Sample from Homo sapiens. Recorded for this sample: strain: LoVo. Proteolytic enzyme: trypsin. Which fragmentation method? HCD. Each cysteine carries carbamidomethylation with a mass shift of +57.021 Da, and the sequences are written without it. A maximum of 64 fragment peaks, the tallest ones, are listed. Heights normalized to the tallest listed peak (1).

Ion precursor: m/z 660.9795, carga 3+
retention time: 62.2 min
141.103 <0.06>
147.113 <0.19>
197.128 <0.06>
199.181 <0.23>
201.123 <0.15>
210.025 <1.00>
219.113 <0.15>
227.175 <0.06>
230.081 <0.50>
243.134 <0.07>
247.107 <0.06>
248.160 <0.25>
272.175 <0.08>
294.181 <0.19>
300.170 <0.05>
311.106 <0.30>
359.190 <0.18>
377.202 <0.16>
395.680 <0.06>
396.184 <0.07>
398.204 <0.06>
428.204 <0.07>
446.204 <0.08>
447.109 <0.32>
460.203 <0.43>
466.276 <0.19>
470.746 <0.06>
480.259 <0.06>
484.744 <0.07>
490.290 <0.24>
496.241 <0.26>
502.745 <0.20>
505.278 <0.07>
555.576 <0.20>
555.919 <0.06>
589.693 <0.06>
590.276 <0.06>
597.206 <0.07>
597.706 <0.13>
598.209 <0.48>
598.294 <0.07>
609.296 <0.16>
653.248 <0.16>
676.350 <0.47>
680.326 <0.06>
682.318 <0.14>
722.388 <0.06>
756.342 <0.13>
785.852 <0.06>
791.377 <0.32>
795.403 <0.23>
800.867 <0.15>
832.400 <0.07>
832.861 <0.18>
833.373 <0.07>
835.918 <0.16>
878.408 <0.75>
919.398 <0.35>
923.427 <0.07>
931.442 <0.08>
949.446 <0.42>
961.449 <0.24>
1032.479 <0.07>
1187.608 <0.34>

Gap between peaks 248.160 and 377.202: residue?
Gap: 129.042 | Match: glutamate (E) | Residue mass: 129.043

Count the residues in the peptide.
It has 17 residues.

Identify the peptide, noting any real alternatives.
YM(+15.99)LTHQELASDGEIETK
How sure: 99%

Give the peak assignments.
147.113 is y1; 248.160 is y2; 377.202 is y3; 490.290 is y4; 676.350 is y6; 791.377 is y7; 878.408 is y8; 949.446 is y9; 835.918 is y15++; 311.106 is b2; 395.680 is b6++; 919.398 is b7; 460.203 is b7++; 1032.479 is b8; 359.190 is y3-H2O; 931.442 is y9-H2O; 247.107 is b2-CH4SO; 598.294 is b5-CH4SO; 480.259 is internal-LTHQ